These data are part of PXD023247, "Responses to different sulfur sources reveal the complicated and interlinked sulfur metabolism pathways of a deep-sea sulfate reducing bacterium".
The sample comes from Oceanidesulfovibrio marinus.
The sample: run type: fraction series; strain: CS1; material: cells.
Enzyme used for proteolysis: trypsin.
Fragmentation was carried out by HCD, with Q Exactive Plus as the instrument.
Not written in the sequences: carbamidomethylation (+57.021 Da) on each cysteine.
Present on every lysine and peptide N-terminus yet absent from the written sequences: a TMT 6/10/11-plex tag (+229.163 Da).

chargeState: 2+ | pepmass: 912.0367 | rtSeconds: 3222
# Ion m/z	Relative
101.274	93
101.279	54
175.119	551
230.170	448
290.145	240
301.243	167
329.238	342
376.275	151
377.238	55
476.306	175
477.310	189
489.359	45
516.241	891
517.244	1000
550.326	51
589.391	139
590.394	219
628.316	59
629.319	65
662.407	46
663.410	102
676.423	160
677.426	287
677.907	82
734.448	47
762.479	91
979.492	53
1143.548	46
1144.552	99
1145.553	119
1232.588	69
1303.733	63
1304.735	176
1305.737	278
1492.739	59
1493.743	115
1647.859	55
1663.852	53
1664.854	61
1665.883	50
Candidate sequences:
- FESSALDLELIK - 90%
PTMs: only the fixed ones; Chemical formula: C78[13C]8H141N15[15N]2O25; Monoisotopic mass: 1822.0494 Da; Precursor error: +5.2 ppm; Bond coverage: 4 of 11; Measured neutral mass: 1822.059 Da
Ion assignments: [(230.170, "tag ion"), (376.275, "y1"), (377.238, "b1"), (979.492, "b7"), (489.359, "y2")]